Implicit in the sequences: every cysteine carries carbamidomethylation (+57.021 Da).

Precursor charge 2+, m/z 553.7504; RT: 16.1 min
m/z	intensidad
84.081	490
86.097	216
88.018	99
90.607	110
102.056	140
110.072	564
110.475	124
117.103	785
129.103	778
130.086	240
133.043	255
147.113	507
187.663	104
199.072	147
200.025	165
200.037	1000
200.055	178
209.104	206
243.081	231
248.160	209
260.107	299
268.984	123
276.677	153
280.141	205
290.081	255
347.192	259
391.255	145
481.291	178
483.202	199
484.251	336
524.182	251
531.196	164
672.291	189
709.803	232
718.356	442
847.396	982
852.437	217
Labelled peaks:
| m/z | ion |
|---|---|
| 84.081 | imm(K-NH3) |
| 102.056 | imm(E) |
| 110.072 | imm(H) |
| 129.103 | y1-H2O |
| 130.086 | y1-NH3 |
| 133.043 | imm(C(cam)) |
| 147.113 | y1 |
| 260.107 | b2 |
| 280.141 | internal AHA |
| 347.192 | y3 |
| 484.251 | y4 |
| 524.182 | internal CEYA |
| 718.356 | y6 |
| 847.396 | y7 |
Call: VCEYAHAQ(+0.98)K [almost certain]
Formula: C47H71N13O16S; Calculated mass: 1105.4862 Da; Error: +0.0 ppm; Matched intensity: 51%; Bond coverage: 5 of 8; Neutral mass: 1105.486 Da; Stretches of unproven order: V1-C2, Y4-A5, A7-Q8

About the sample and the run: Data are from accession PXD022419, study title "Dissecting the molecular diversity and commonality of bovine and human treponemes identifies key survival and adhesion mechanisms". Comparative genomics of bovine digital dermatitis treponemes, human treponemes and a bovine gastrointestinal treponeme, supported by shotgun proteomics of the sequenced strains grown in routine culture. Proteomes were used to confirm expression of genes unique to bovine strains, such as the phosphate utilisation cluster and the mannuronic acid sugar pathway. Conditions of this sample: organism: Treponema phagedenis; material: cell pellet. The proteins had been digested by trypsin. Recorded on Q Exactive.